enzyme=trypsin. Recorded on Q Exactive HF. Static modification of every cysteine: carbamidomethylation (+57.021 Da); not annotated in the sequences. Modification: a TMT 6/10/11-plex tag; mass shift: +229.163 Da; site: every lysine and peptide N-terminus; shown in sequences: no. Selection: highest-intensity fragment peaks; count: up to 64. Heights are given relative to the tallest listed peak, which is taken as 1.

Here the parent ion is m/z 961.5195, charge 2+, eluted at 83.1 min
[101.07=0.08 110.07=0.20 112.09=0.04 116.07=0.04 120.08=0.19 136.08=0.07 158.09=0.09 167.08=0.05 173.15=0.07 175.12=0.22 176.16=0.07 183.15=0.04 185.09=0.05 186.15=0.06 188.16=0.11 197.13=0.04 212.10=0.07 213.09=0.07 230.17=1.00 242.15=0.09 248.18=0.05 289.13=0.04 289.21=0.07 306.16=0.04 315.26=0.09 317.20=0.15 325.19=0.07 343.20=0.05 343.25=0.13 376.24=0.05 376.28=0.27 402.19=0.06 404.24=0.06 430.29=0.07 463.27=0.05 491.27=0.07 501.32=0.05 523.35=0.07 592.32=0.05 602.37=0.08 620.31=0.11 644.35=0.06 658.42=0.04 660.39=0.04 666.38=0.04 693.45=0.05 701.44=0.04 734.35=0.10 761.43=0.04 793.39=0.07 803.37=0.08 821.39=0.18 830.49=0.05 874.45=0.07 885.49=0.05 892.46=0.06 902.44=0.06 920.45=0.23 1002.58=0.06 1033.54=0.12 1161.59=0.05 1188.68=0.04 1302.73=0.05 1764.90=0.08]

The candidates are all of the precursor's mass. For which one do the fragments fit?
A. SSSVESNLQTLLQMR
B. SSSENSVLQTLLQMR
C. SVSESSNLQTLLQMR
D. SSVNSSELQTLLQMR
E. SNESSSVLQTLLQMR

Answer B: SSSENSVLQTLLQMR. Matching the b and y ions to the spectrum gives 11 for A, 16 for B, 9 for C, 10 for D and 12 for E.

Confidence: secure
Marked peaks:
101.07 Q immonium
112.09 R-NH3 immonium
158.09 y1-NH3
175.12 y1
230.17 intact tag
289.13 y2-NH3
289.21 a1
306.16 y2
317.20 b1
325.19 internal-LQT-H2O
343.20 internal-LQT
376.24 a2
404.24 b2
463.27 a3
491.27 b3
592.32 a4
620.31 b4
660.39 y5
734.35 b5
761.43 y6
793.39 a6
803.37 b6-H2O
821.39 b6
892.46 a7
902.44 b7-H2O
920.45 b7
1002.58 y8
1033.54 b8
1161.59 b9
1188.68 y10
1302.73 y11